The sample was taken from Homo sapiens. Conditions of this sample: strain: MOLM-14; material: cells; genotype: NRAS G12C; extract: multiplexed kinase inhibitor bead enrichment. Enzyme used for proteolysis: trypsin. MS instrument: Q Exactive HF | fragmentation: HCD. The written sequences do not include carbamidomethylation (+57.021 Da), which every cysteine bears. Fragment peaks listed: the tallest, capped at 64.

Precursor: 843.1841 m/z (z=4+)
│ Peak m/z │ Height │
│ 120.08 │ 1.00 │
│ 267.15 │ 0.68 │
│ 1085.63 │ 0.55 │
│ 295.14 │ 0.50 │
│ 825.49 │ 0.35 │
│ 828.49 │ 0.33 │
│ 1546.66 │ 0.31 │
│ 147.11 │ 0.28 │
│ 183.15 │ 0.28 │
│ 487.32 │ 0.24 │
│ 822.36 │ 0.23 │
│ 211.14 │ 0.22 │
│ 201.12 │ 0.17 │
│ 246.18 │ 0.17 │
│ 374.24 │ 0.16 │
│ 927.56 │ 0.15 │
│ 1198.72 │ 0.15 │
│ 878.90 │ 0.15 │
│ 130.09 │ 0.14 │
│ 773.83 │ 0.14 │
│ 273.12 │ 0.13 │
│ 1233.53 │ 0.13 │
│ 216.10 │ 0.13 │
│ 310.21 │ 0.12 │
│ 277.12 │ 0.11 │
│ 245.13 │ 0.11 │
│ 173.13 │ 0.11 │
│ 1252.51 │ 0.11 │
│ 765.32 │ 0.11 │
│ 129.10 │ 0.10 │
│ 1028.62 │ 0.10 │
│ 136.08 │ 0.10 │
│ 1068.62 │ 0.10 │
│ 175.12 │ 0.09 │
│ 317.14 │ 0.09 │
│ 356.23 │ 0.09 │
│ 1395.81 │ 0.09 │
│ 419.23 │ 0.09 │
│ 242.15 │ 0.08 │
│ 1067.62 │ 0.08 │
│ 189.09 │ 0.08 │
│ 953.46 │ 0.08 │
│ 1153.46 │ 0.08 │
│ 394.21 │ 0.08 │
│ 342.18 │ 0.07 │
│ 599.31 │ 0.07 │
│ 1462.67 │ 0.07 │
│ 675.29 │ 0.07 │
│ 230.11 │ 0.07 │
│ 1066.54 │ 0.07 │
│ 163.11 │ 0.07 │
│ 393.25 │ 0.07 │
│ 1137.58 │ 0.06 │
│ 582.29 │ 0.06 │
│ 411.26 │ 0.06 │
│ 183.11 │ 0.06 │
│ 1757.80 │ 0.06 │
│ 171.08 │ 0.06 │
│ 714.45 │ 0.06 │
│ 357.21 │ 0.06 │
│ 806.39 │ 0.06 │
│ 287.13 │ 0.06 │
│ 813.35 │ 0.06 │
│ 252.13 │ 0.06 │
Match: FFVDGQWTHDPSEPIVTSQLGTVNNIIQVK
Confidence: 99%
Competing matches: none close
Mods: none; Error: +0.9 ppm; Intensity explained: 78%; Cleavages seen: 16 of 29; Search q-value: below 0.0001; Protein match: 5'-AMP-activated protein kinase subunit beta-1 (PRKAB1, Q9Y478); Location: 127-156; Organism: Homo sapiens; Measured neutral mass: 3368.707 Da; Residues the ladder does not order: D4-D10, P11-E13, V16-Q19, N25-I26
Interpreted peaks:
147.11	y1
246.18	y2
374.24	y3
487.32	y4
714.45	y6
828.49	y7
927.56	y8
1028.62	y9
1085.63	y10
1198.72	y11
295.14	b2
394.21	b3
1233.53	b10
1546.66	b13
773.83	b13 2+
822.36	b14 2+
878.90	b15 2+
129.10	y1-H2O
130.09	y1-NH3
356.23	y3-H2O
357.21	y3-NH3
1067.62	y10-H2O
765.32	b13-NH3 2+
813.35	b14-H2O 2+
267.15	a2
171.08	internal TS-H2O
173.13	internal VT-CO
183.11	internal VT-H2O
183.15	internal PI-CO
189.09	internal TS
201.12	internal VT
211.14	internal PI
216.10	internal SQ
242.15	internal QL
310.21	internal PIV
317.14	internal TSQ
342.18	internal NNI
411.26	internal PIVT
120.08	imm(F)
1068.62	y10-H2O iso1